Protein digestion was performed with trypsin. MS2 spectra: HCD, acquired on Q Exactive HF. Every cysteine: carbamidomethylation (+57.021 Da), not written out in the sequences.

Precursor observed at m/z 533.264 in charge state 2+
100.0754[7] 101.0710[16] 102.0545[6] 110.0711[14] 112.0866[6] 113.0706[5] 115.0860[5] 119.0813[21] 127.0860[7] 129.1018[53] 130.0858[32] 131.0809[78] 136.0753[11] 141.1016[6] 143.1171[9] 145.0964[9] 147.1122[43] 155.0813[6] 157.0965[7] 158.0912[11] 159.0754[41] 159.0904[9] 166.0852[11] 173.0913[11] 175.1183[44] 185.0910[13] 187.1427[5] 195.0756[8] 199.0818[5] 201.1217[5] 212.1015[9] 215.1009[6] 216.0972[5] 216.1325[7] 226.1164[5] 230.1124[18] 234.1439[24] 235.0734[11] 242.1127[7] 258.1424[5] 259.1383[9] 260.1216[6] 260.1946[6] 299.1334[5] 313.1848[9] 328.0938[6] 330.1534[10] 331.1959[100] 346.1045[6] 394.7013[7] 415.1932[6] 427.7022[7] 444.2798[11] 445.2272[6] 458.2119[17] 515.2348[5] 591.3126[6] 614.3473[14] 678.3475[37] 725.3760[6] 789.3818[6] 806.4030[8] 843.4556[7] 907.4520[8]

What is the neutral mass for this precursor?
1064.513 Da, the result of (m/z minus 1.00728) times 2.

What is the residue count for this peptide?
Number of residues: 10.

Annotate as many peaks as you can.
y1 = 147.1122, y2 = 234.1439, y3 = 331.1959, y4 = 444.2798, y5 = 591.3126, y6 = 678.3475, y7 = 806.4030, y8 = 907.4520, b2 = 159.0754, b3 = 260.1216, y1-H2O = 129.1018, y1-NH3 = 130.0858, y2-H2O = 216.1325, y3-H2O = 313.1848, y6-CH4SO = 614.3473, y7-NH3 = 789.3818, y7-H2O++ = 394.7013, y8-CH4SO = 843.4556, y8-H2O++ = 445.2272, b3-H2O = 242.1127, a2 = 131.0809, internal AT-CO = 145.0964, internal AT-H2O = 155.0813, internal PS-CO = 157.0965, internal AT = 173.0913, internal PS = 185.0910, internal TQ-H2O = 212.1015, internal QS = 216.0972, internal TQ = 230.1124, internal SM[Oxidation] = 235.0734, imm Q = 101.0710

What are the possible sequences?
SATQSM[Oxidation]IPSK [99%]

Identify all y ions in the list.
y1, y2, y3, y4, y5, y6, y7 and y8.

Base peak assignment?
m/z 331.1959: y3, the last 3 residues (PSK), charge 1+.